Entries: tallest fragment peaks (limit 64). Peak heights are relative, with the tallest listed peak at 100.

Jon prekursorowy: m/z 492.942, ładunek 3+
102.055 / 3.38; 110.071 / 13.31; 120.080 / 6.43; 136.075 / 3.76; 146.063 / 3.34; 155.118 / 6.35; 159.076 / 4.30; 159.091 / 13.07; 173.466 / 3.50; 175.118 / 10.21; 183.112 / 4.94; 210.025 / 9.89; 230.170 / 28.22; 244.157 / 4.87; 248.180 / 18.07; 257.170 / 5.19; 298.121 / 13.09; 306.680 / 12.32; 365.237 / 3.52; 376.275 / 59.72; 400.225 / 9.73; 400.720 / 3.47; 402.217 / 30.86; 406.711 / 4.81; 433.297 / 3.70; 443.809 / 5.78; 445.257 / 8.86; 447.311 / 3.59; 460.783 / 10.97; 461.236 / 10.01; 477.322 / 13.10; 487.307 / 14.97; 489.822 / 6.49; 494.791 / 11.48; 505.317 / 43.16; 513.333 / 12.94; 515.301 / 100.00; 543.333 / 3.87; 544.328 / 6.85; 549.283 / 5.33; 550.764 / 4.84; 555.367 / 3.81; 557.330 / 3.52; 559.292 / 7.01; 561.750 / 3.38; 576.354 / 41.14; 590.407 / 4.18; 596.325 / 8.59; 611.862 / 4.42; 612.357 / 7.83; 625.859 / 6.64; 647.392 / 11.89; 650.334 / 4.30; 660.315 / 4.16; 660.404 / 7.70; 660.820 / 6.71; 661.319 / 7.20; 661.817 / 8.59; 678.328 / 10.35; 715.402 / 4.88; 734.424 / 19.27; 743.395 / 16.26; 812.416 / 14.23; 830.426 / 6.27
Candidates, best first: {"(+229.16)-GDIPMSAAEK(+229.16)": "very high, 99%"}
Molecular formula: C58[13C]8H111N13[15N]2O20S
Calculated mass: 1475.8060 Da
Explained intensity: 54%
Source protein: AP-1 complex subunit mu-1-like protein (CTHT_0050630, G0SD31)
Protein positions: 22-31
Observed mass: 1475.804 Da
Residues the ladder does not order: G1-D2
Annotated peaks:
376.275 → y1
505.317 → y2
576.354 → y3
647.392 → y4
734.424 → y5
402.217 → b2
515.301 → b3
612.357 → b4
743.395 → b5
830.426 → b6
244.157 → y2-18^2
812.416 → b6-18
487.307 → a3
715.402 → a5
159.076 → SA internal
102.055 → imm(E)
230.170 → tag ion

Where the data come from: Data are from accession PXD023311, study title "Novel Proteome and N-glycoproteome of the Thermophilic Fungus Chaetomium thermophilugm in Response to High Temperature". This one is from Thermochaetoides thermophila. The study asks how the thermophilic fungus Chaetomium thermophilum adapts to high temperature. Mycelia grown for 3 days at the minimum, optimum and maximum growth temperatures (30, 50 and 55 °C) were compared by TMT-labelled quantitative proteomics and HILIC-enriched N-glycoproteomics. Proteins were cut into peptides with trypsin. Spectra were recorded on Q Exactive Plus using HCD fragmentation.